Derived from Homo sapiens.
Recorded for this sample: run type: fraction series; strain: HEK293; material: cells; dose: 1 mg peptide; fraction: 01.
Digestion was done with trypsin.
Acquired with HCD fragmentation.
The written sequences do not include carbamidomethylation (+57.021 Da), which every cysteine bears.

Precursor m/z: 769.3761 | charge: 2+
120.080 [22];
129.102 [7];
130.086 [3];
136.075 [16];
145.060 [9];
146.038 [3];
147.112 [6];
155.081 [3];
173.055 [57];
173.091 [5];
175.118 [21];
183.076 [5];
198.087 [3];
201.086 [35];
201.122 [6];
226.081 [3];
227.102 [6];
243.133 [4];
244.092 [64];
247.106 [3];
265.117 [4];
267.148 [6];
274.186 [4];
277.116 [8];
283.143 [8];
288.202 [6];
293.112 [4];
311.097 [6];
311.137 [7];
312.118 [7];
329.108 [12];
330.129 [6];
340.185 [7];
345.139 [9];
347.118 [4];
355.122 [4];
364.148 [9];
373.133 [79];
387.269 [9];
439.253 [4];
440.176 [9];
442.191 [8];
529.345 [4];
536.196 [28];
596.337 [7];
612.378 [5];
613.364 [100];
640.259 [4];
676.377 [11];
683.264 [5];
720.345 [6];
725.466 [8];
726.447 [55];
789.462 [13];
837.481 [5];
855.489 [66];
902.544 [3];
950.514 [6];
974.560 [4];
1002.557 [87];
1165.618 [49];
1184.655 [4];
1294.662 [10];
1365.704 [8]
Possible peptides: {"(carb)-EAEYFELPELVR": "99%"}
Modifications: carbamylation on the N-terminus
Molecular formula: C70H104N16O23
Monoisotopic mass: 1536.7460 Da
Mass error: -5.4 ppm
Bonds covered: 10 of 11
Source protein: BTB/POZ domain-containing protein KCTD12 (KCTD12, Q96CX2)
Organism: Homo sapiens
Observed mass: 1536.738 Da
Residues the ladder does not order: P8-E9
Marked peaks: 175.12 = y1 +R; 274.19 = y2 +V; 387.27 = y3 +L; 613.36 = y5 +PE; 726.45 = y6 +L; 855.49 = y7 +E; 1002.56 = y8 +F; 1165.62 = y9 +Y; 1294.66 = y10 +E; 1365.70 = y11 +A; 173.06 = b1 +(carb)-E; 244.09 = b2 +A; 373.13 = b3 +E; 536.20 = b4 +Y; 683.26 = b5 +F; 596.34 = y5-NH3; 837.48 = y7-H2O; 226.08 = b2-H2O; 355.12 = b3-H2O; 145.06 = a1; 345.14 = a3; 173.09 = int(AE-CO); 183.08 = int(AE-H2O); 201.09 = int(AE); 227.10 = int(PE); 243.13 = int(EL); 265.12 = int(EY-CO); 277.12 = int(FE); 283.14 = int(YF-CO); 293.11 = int(EY); 311.14 = int(YF); 340.19 = int(ELP); 364.15 = int(AEY); 439.25 = int(PELV); 440.18 = int(EYF); 120.08 = immonium F; 136.08 = immonium Y